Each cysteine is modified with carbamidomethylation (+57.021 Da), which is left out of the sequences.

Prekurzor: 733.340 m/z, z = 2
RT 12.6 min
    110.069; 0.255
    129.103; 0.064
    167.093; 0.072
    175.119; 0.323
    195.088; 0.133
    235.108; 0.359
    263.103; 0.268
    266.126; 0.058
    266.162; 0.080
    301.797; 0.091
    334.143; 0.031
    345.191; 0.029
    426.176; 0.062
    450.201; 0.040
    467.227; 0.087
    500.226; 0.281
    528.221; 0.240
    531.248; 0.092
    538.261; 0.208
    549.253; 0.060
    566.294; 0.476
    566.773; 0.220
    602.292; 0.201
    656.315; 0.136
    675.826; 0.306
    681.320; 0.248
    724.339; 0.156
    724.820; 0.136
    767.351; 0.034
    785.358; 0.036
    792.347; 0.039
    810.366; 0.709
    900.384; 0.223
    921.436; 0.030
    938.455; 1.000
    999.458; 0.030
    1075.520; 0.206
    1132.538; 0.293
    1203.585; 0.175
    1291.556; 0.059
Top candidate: DFAGHKEDVYER
P(correct): 99%
PTMs: none; Cleavages seen: 10 of 11; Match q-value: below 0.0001; Taxon: Sordaria macrospora; Neutral mass: 1464.665 Da; Termini: one end was not made by the enzyme; Order taken from the database: Y10-E11
Interpreted peaks:
  110.069 immonium H
  167.093 int(GH-CO)
  175.119 y1
  195.088 int(GH)
  235.108 a2
  263.103 b2
  266.126 int(AGH)
  266.162 int(HK)
  334.143 b3
  450.201 y3-NH3
  467.227 y3
  500.226 b9++
  528.221 b5
  538.261 y8++
  566.294 y4
  566.773 y9++
  602.292 y10++
  656.315 b6
  675.826 y11++
  681.320 y5
  724.339 precursor-H2O++
  724.820 precursor-NH3++
  767.351 b7-H2O
  785.358 b7
  792.347 y6-H2O
  810.366 y6
  900.384 b8
  921.436 y7-NH3
  938.455 y7
  999.458 b9
  1075.520 y8
  1132.538 y9
  1203.585 y10
  1291.556 b11

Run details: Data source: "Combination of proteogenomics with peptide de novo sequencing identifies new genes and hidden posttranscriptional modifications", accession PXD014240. Organism: Sordaria macrospora. Experimental condition: strain: R19027 (wild type); genotype: wild type; genome: PRJNA391581; material: mycelium; time: 7 days; medium: BMM liquid medium; method: trypsin digestion, pH 8. The digesting enzyme was trypsin.